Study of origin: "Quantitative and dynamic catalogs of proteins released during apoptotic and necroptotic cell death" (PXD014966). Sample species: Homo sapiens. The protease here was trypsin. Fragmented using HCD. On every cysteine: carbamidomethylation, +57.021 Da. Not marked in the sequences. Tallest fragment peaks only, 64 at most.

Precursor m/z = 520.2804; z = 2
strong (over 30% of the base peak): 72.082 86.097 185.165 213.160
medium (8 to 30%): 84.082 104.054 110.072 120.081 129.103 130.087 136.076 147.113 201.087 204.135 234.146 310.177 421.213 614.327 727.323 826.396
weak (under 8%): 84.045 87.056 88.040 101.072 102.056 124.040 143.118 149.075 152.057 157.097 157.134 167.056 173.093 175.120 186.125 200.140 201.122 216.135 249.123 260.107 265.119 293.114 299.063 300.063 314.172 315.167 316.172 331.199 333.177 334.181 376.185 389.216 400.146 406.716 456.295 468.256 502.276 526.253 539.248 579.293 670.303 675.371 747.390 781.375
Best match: NLHNVLDSK
Estimated confidence: favoured, 70%
Neutral mass: 1038.546 Da
Fragment matches: 147.113 y(1) | 234.146 y(2) | 675.371 y(6) | 406.716 y(7)^2+ | 129.103 y(1)-H2O | 130.087 y(1)-NH3 | 216.135 y(2)-H2O | 87.056 a(1) | 200.140 a(2) | 72.082 imm V | 84.082 imm K-NH3 | 86.097 imm L/I | 88.040 imm D | 110.072 imm H